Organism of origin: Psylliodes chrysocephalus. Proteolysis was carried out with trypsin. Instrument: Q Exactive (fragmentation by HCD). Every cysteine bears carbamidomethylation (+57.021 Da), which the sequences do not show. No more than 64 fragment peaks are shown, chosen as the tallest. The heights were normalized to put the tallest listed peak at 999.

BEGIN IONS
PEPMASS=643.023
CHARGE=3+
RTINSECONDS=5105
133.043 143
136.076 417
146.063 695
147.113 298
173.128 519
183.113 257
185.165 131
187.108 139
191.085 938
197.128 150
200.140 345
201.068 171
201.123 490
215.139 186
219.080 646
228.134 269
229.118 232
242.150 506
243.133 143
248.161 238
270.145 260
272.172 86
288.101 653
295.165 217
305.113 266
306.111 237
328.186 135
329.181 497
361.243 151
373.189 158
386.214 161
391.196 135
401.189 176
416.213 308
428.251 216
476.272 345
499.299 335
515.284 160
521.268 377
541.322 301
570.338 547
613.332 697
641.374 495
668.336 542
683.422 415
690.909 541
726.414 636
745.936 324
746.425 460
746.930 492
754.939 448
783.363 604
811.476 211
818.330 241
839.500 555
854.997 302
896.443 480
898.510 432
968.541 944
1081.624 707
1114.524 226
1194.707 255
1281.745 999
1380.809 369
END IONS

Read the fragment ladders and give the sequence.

For the precursor at m/z 643.023 in charge state 3+, the neutral mass is 1926.047 Da.

y ladder (C-terminus first), start = water + proton (19.018):
y1 147.113: +128.095 = K
y2 248.161: +101.048 = T
y3 361.243: +113.082 = L/I
y4 476.272: +115.029 = D
y5 613.332: +137.060 = H
y6 726.414: +113.082 = L/I
y7 839.500: +113.086 = L/I
y8 968.541: +129.041 = E
y9 1081.624: +113.083 = L/I
y10 1194.707: +113.083 = L/I
y11 1281.745: +87.038 = S
y12 1380.809: +99.064 = V
Subtract the last y ion from the whole peptide (MH+): 546.25 = an open gap

b ladder (N-terminus first), start = proton (1.007):
b2 219.080: +218.073 = a gap consistent with A + M(+15.99), or M + S
b3 306.111: +87.031 = S

The complement of y 1380.809 lies 241.14 from b 306.111: a gap consistent with L/I + Q

So far the sequence reads <gap 218.073>S<gap 241.14>VSLLELLHDLTK, with masses in place of the unread parts. L stands for leucine or isoleucine, which have the same mass.

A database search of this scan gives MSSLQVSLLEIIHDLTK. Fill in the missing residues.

- MS: calculated 218.073, observed 218.073
- LQ: calculated 241.143, observed 241.14
The whole peptide comes to 1926.050 Da, against 1926.047 measured.

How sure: secure
Ions assigned: 147.11 = y1, 173.13 = int(SL-CO), 183.11 = int(SL-H2O), 187.11 = int(VS), 191.09 = a2, 197.13 = int(LT-H2O), 200.14 = int(QV-CO), 201.07 = b2-H2O, 201.12 = int(SL), 215.14 = int(LT), 219.08 = b2, 228.13 = int(QV), 229.12 = int(DL), 242.15 = int(LQ), 243.13 = int(LE), 248.16 = y2, 288.10 = b3-H2O, 306.11 = b3, 329.18 = int(SLQ), 361.24 = y3, 401.19 = b4-H2O, 416.21 = int(SSLQ), 428.25 = int(SLQV), 476.27 = y4, 541.32 = y9 2+, 613.33 = y5, 641.37 = y11 2+, 690.91 = y12 2+, 726.41 = y6, 745.94 = y13-H2O 2+, 746.43 = y13-NH3 2+, 746.93 = y13-NH3 2+ M+1, 754.94 = y13 2+, 811.48 = y14 2+, 839.50 = y7, 855.00 = y15 2+, 898.51 = y16 2+, 968.54 = y8, 1081.62 = y9, 1194.71 = y10, 1281.75 = y11, 1380.81 = y12